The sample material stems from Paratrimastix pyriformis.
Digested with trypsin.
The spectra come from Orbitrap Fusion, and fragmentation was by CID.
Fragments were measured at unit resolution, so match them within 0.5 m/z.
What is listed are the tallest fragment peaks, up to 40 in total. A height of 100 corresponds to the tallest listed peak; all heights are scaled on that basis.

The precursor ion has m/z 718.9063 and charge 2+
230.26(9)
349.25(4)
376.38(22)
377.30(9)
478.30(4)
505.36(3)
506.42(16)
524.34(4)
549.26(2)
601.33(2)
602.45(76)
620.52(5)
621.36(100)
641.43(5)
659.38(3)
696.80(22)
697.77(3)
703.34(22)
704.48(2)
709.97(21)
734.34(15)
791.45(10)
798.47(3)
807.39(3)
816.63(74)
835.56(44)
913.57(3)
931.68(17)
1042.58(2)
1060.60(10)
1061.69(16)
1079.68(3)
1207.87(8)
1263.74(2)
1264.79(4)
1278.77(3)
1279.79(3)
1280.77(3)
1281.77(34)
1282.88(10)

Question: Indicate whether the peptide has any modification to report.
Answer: Yes. Reportable: a TMT 6/10/11-plex tag on the N-terminus and a TMT 6/10/11-plex tag on K8.

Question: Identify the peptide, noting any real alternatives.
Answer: (tmt)-FEDLTPEK(tmt)
How sure: near certain, 99%

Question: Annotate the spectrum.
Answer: [(376.38, "y1"), (505.36, "y2"), (602.45, "y3"), (703.34, "y4"), (816.63, "y5"), (931.68, "y6"), (1060.60, "y7"), (377.30, "b1"), (506.42, "b2"), (621.36, "b3"), (734.34, "b4"), (835.56, "b5"), (1061.69, "b7"), (798.47, "y5-H2O"), (913.57, "y6-H2O"), (1042.58, "y7-H2O"), (349.25, "a1"), (478.30, "a2"), (709.97, "precursor-H2O(2+)"), (704.48, "y4+i")]